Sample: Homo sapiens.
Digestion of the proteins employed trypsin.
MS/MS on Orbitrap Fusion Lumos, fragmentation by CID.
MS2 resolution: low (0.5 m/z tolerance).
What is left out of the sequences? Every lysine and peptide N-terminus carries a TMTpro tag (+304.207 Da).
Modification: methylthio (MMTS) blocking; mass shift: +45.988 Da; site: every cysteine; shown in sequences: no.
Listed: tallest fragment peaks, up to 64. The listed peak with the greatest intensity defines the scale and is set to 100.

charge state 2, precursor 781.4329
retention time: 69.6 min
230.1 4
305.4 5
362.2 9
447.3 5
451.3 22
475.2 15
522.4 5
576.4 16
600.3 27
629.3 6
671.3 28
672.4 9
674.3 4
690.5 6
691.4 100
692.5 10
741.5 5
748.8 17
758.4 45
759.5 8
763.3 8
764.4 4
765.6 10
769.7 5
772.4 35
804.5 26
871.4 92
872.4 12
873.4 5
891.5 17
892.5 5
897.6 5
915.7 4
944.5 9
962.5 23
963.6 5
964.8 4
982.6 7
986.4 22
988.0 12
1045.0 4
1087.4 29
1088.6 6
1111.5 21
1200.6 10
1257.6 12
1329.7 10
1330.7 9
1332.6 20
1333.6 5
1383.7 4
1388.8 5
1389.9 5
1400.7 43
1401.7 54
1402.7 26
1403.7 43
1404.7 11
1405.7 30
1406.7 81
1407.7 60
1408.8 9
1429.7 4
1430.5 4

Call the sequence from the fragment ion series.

With a charge of 2+, the precursor at m/z 781.4329 amounts to 1560.851 Da as a neutral molecule.

The y-ion series, read from the C-terminus, with a start of 19.018 (water plus a proton):
y1 451.3: +432.3 = K(+304.21)
y2 600.3: +149.0 = C(+45.99)
y3 671.3: +71.0 = A
y4 758.4: +87.1 = S
y5 871.4: +113.0 = L/I
y6 986.4: +115.0 = D
y7 1087.4: +101.0 = T
y8 1200.6: +113.2 = L/I
How far from the last y ion to MH+? 361.3 = G with the terminal +304.21

b ladder, starting at 1.007 for a proton, read from the N-terminus:
b1 362.2: +361.2 = G with the terminal +304.21
b2 475.2: +113.0 = L/I
b3 576.4: +101.2 = T
b4 691.4: +115.0 = D
b5 804.5: +113.1 = L/I
b6 891.5: +87.0 = S
b7 962.5: +71.0 = A
b8 1111.5: +149.0 = C(+45.99)
Subtracting water and the last b ion from MH+: 432.3 = K(+304.21)

GLTDLSACK matches; calculated mass 1560.850 Da. Note that the steps do not separate L from I.

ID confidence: high
Identified fragments: 362.2 b1, 447.3 a2, 451.3 y1, 475.2 b2, 576.4 b3, 600.3 y2, 671.3 y3, 672.4 y3 isotope, 691.4 b4, 692.5 b4 isotope, 758.4 y4, 759.5 y4 isotope, 772.4 precursor-H2O 2+, 804.5 b5, 871.4 y5, 872.4 y5 isotope, 891.5 b6, 892.5 b6 isotope, 944.5 b7-H2O, 962.5 b7, 963.6 b7 isotope, 986.4 y6, 1087.4 y7, 1088.6 y7 isotope, 1111.5 b8, 1200.6 y8